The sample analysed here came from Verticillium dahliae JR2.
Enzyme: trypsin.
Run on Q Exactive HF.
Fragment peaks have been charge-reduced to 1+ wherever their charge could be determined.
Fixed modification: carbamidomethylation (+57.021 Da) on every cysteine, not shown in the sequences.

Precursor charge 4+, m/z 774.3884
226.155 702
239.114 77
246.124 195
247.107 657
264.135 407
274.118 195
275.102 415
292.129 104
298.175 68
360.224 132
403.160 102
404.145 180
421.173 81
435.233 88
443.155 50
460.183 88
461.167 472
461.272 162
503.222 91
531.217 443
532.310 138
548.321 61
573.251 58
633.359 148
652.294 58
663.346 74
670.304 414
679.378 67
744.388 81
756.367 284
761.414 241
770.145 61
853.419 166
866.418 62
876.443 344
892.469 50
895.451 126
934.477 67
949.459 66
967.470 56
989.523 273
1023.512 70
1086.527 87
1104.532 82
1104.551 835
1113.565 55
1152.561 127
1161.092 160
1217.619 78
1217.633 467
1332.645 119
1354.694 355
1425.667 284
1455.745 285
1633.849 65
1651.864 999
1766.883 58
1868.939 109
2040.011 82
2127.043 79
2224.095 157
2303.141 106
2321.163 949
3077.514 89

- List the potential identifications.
    QYEGAPKPPSTATDPVTHIDIDQTATGGVK	0.99

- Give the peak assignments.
  1651.864 y16, 2321.163 y23, 1104.551 y11, 226.155 int. PK, 461.167 b4-NH3, 1217.633 y12, 531.217 b5-H2O, 275.102 b2-NH3, 264.135 a2, 1354.694 y13, 876.443 y9, 1455.745 y14, 756.367 b7-H2O, 1425.667 b14-H2O, 989.523 y10, 761.414 y8, 274.118 b2-H2O, 404.145 b3-NH3, 853.419 b8-H2O, 461.272 y5, 1161.092 y23²⁺, 2224.095 y22, 633.359 y7, 532.310 y6, 360.224 y4, 1152.561 y23-NH3²⁺, 2303.141 y23-H2O, 292.129 b2, 403.160 b3-H2O, 460.183 b4-H2O, 435.233 int. PVTH, 2040.011 y20, 744.388 y8-NH3, 421.173 b3, 2127.043 y21, 239.114 int. TH, 663.346 int. PVTHID, 298.175 int. PVT, 934.477 y18²⁺, 1633.849 y16-H2O, 548.321 int. PVTHI, 1766.883 y17, 573.251 int. PSTATD

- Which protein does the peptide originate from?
  LCCL domain-containing protein (BJF96_g4694, A0A2J8E8P6), residues 54 to 83.

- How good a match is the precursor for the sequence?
  We calculate m/z 774.3886, so the error is -0.3 ppm.

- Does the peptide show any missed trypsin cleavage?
  No site was missed.

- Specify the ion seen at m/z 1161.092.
  Identity of m/z 1161.092: y23²⁺ - the last 23 residues (PPSTATDPVTHIDIDQTATGGVK), charge 2+.